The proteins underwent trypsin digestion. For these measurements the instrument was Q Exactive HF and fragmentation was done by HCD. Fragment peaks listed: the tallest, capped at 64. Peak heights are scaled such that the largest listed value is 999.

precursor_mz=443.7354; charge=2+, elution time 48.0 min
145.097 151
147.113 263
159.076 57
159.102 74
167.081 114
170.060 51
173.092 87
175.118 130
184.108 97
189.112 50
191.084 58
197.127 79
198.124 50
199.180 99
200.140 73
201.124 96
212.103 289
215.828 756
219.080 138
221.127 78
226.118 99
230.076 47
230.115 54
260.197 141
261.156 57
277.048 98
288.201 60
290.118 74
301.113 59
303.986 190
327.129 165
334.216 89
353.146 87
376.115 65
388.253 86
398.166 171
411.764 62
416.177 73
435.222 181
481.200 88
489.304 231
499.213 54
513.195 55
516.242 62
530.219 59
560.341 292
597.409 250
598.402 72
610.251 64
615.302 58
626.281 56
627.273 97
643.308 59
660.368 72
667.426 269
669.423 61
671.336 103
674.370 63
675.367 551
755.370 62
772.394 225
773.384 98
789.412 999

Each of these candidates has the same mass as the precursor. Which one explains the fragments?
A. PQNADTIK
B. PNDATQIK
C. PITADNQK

B. b and y ion matches: 5 for A, 12 for B and 2 for C.

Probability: 99%
Marked peaks:
m/z 145.097: AT-28 internal
m/z 147.113: y1
m/z 173.092: AT internal
m/z 184.108: a2
m/z 212.103: b2
m/z 230.076: ND internal
m/z 230.115: TQ internal
m/z 260.197: y2
m/z 301.113: NDA internal
m/z 327.129: b3
m/z 388.253: y3
m/z 398.166: b4
m/z 416.177: DATQ internal
m/z 435.222: precursor-17(2+)
m/z 481.200: b5-18
m/z 489.304: y4
m/z 499.213: b5
m/z 560.341: y5
m/z 610.251: b6-17
m/z 627.273: b6
m/z 675.367: y6
m/z 789.412: y7